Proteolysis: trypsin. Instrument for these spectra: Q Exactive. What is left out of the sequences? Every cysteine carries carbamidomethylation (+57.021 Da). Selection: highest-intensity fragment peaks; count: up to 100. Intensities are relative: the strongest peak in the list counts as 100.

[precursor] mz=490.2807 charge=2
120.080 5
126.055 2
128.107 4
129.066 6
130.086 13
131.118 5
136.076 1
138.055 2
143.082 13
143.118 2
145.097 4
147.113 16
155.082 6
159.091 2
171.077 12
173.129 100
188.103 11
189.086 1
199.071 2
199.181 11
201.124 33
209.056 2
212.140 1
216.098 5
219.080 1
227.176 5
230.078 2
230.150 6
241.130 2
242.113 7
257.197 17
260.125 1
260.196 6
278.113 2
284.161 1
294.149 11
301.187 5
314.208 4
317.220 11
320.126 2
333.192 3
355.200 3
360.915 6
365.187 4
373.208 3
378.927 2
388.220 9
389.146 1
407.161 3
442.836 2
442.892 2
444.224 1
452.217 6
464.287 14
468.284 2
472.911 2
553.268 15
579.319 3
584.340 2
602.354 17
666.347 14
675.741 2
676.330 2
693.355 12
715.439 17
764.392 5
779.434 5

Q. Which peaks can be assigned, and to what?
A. y1 +K 147.113, y2 +M[Oxidation] 294.149, y3 +A 365.187, y4 +S 452.217, y5 +T 553.268, y6 +L 666.347, y7 +I 779.434, b2 +SI 201.124, b3 +I 314.208, y1-NH3 130.086, y2-CH4SO 230.150, y3-CH4SO 301.187, y4-CH4SO 388.220, y6-CH4SO 602.354, y7-CH4SO 715.439, a2 173.129, int(TS-H2O) 171.077, int(TS) 189.086, int(II-CO) 199.181, int(AM[Oxidation]) 219.080, int(II) 227.176, int(TSA-H2O) 242.113, int(TSA) 260.125, int(LTSA) 373.208, int(TSAM[Oxidation]) 407.161

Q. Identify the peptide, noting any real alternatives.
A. SIILTSAM[Oxidation]K
Chance of being right: 99%
Likely interfering peptide: NTANDFGLK (2+), giving b2 216.098, y2 260.196, y3 317.220, y4 464.287, y6 693.355, y7 764.392